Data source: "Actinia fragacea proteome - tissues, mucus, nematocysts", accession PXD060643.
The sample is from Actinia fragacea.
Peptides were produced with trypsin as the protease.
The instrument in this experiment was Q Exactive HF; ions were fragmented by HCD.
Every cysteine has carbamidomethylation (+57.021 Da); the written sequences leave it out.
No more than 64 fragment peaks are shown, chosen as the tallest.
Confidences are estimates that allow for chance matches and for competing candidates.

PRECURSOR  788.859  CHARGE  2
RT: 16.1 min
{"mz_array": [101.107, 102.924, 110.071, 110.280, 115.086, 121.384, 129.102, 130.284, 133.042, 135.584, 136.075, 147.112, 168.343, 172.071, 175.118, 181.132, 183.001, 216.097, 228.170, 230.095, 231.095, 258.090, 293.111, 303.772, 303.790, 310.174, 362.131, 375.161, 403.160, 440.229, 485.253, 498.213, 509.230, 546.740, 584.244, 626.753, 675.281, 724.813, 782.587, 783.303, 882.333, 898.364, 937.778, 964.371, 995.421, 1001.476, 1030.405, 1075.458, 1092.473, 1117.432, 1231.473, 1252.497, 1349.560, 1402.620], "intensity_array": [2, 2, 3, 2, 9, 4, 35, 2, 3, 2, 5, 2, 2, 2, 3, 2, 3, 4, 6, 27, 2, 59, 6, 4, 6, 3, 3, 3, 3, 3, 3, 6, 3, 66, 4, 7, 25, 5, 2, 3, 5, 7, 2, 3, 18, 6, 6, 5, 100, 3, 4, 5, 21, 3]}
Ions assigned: 1092.473 = y9 | 546.740 = y9++ | 258.090 = internal PC | 129.102 = y1-H2O | 230.095 = internal PC-CO | 675.281 = y11++ | 1349.560 = y11 | 995.421 = y8 | 626.753 = y10++ | 898.364 = y7 | 498.213 = y8++ | 228.170 = b2 | 136.075 = imm Y | 1252.497 = y10 | 724.813 = y12++ | 584.244 = y4 | 310.174 = y2 | 509.230 = internal PPGQE | 133.042 = imm C(cam) | 485.253 = b4 | 147.112 = y1 | 101.107 = a1 | 231.095 = internal PC-CO isotope
Peptide: KVPCPPGQECNYK, probability 90%
PTMs: only the fixed ones
Molecular formula: C67H105N19O21S2
Matched intensity: 79%
Cleavages seen: 9 of 12
Specificity: one end was not made by the enzyme
Order not shown by the fragments: G7-E9, C10-N11